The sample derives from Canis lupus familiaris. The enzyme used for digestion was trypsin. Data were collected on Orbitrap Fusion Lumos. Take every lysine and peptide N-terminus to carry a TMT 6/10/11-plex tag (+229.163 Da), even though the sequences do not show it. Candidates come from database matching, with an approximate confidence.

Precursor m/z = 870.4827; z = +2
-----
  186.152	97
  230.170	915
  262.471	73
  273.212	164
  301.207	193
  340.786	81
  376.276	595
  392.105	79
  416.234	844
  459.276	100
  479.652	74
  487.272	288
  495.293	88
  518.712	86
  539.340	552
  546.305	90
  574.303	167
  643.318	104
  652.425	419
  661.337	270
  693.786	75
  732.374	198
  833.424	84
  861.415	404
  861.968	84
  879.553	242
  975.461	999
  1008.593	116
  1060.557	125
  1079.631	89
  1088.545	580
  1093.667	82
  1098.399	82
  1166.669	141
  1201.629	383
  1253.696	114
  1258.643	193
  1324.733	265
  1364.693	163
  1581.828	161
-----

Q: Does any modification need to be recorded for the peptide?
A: Modifications to report: none.

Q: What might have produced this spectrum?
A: ADASSAENILYK (very strong, 99%)

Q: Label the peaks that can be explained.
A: tag ion (230.170), a1 (273.212), b1 (301.207), y1 (376.276), b2 (416.234), a3 (459.276), b3 (487.272), y2 (539.340), b4 (574.303), y3 (652.425), b5 (661.337), b6 (732.374), a7 (833.424), b7 (861.415), precursor-NH3++ (861.968), y5 (879.553), b8 (975.461), y6 (1008.593), y7 (1079.631), b9 (1088.545), y8 (1166.669), b10 (1201.629), y9 (1253.696), y10 (1324.733), b11 (1364.693)

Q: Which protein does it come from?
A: Shroom family member 2 (SHROOM2, A0A8C0SLL3), residues 232 to 243; number of other genes with the same peptide: 1.

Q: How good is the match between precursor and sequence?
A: The theoretical value, m/z 870.4826, yields a relative error of +0.1 ppm.

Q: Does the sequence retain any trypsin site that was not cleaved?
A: It has none.